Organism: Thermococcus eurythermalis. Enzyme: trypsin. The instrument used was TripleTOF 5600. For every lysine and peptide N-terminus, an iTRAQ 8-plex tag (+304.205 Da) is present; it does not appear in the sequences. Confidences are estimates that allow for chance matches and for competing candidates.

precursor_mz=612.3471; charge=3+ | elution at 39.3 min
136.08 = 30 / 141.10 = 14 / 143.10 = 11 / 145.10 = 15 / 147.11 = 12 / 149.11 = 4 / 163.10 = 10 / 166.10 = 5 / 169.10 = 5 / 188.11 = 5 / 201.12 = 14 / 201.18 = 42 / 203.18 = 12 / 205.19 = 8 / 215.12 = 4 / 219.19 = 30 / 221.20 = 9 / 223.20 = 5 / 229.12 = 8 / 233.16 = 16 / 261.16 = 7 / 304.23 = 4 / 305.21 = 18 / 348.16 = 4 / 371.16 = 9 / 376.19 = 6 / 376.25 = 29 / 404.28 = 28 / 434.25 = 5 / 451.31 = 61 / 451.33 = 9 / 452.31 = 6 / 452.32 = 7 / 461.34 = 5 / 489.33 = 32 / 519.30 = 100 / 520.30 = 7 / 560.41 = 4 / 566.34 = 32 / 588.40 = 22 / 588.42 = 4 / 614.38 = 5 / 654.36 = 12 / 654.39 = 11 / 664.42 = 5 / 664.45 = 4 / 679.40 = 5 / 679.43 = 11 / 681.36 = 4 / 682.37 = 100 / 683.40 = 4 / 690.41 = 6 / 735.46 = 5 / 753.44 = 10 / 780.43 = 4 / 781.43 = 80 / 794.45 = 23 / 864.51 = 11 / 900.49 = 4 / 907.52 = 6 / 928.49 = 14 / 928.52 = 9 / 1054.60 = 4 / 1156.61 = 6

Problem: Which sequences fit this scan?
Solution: {"VDYVFIDLDK": "confident"}

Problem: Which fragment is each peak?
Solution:
136.08  Imm-Y
201.12  ID-CO internal
229.12  ID internal
233.16  FI-CO internal
261.16  FI internal
305.21  tag ion
376.19  FID internal
404.28  b1
451.31  y1
519.30  b2
566.34  y2
654.36  a3
679.43  y3
682.37  b3
753.44  a4
781.43  b4
794.45  y4
907.52  y5
928.52  b5
1054.60  y6
1156.61  b7

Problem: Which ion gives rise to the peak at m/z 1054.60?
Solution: m/z 1054.60 = y6; the last 6 residues (FIDLDK), charge 1+.